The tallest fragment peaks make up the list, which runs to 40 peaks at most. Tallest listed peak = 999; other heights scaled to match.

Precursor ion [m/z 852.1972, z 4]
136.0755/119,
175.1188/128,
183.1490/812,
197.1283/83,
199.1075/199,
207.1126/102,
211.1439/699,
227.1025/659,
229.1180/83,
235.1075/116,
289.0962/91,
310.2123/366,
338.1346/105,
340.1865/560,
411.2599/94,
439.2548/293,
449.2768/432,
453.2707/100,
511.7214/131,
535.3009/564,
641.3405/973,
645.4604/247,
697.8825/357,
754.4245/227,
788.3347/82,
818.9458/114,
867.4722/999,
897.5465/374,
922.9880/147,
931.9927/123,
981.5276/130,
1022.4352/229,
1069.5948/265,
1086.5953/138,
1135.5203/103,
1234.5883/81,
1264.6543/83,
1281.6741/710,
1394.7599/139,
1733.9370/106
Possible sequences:
1. YASIC(+57.02)QQNGIVPIVEPEILPDGDHDLK(+229.16)R - 99%
Mods: carbamidomethylation on C5 and a TMT 6/10/11-plex tag on K27; Molecular formula: C147[13C]4H242N39[15N]O47S; Precursor mass error: -0.1 ppm; Matched intensity: 96%; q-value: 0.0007; Stretches of unproven order: Y1-A2, S3-G9, P12-I13, P20-D21, G22-D23, H24-D25, L26-K27
Labelled peaks: {"175.1188": "y1", "645.4604": "y3", "897.5465": "y5", "449.2768": "y5^2", "1069.5948": "y7", "535.3009": "y7^2", "1281.6741": "y9", "641.3405": "y9^2", "1394.7599": "y10", "697.8825": "y10^2", "754.4245": "y11^2", "818.9458": "y12^2", "1733.9370": "y13", "867.4722": "y13^2", "931.9927": "y14^2", "981.5276": "y15^2", "1086.5953": "y17^2", "235.1075": "b2", "1022.4352": "b9", "1135.5203": "b10", "1234.5883": "b11", "1264.6543": "y9-17", "922.9880": "y14-18^2", "207.1126": "a2", "183.1490": "internal-PI-28", "197.1283": "internal-VP", "199.1075": "internal-EP-28", "211.1439": "internal-PI", "227.1025": "internal-EP", "229.1180": "internal-VE", "289.0962": "internal-C(+57.02)Q", "310.2123": "internal-IVP", "340.1865": "internal-PEI", "439.2548": "internal-PIVE", "453.2707": "internal-PEIL", "136.0755": "imm Y"}

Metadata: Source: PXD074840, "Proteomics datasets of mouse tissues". The sample is from Mus musculus. Experimental condition: strain: C57BL/6N; sex: male and female mixed in TMT set. The protease here was trypsin. The fragmentation method was HCD, and the measurements were made on Orbitrap Exploris 240.